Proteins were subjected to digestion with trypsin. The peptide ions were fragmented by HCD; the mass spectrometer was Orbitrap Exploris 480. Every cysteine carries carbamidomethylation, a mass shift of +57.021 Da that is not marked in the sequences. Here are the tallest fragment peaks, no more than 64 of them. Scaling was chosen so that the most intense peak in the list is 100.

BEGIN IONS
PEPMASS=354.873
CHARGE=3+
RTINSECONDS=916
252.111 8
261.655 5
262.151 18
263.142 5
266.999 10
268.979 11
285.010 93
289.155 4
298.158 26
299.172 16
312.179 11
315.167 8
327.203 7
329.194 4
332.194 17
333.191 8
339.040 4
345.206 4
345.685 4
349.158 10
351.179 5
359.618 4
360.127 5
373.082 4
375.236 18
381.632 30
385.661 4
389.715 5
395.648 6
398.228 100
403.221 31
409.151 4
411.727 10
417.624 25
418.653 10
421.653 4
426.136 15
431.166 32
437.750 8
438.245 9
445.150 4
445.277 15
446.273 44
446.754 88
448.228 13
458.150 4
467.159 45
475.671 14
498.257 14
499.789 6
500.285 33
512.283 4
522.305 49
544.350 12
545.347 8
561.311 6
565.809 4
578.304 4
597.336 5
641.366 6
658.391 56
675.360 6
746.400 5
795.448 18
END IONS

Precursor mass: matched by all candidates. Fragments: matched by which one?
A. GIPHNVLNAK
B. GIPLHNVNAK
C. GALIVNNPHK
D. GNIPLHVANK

Choice A (GIPHNVLNAK). b and y ions matched: 7 for A, 4 for B, 0 for C and 2 for D.

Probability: 99%
Assignments: 332.19 -> y3; 445.28 -> y4; 544.35 -> y5; 658.39 -> y6; 795.45 -> y7; 398.23 -> y7(2+); 446.75 -> y8(2+); 315.17 -> y3-NH3; 641.37 -> y6-NH3; 389.72 -> y7-NH3(2+); 438.25 -> y8-NH3(2+); 299.17 -> int LNA; 327.20 -> int NVL; 351.18 -> int HNV; 448.23 -> int PHNV; 675.36 -> int PHNVLN